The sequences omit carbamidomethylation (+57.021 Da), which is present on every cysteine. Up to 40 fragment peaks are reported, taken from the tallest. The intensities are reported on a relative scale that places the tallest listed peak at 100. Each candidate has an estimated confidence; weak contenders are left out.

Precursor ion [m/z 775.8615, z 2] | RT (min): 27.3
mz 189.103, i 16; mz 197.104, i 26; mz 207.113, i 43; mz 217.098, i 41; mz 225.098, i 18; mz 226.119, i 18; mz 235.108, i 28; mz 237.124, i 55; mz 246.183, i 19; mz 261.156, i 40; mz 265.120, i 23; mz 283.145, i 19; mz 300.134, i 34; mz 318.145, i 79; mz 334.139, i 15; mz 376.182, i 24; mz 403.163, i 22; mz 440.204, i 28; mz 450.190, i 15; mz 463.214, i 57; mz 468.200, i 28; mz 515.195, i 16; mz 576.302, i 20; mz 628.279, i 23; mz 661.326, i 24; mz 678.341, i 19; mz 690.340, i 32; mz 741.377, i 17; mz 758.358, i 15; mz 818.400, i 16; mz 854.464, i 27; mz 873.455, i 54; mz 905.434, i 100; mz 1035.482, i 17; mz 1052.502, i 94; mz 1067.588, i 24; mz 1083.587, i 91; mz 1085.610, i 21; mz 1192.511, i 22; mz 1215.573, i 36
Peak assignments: 261.156: y2 | 376.182: y3 | 463.214: y4 | 576.302: y5 | 690.340: y6 | 818.400: y7 | 905.434: y8 | 1052.502: y9 | 1215.573: y10 | 235.108: b2 | 1035.482: y9-NH3 | 217.098: b2-H2O | 318.145: b3-H2O | 628.279: b5-H2O | 207.113: a2 | 237.124: internal TY-CO | 265.120: internal TY
First choice: FSTYFSQNLSDNK
Probability correct: 99%
PTMs: none | Calculated mass: 1549.7049 Da | Share of listed intensity explained: 55% | Bond coverage: 10 of 12 | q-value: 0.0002 | Measured neutral mass: 1549.708 Da

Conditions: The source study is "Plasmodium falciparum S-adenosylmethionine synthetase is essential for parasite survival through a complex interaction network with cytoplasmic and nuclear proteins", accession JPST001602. Protease: trypsin. Which fragmentation method? HCD.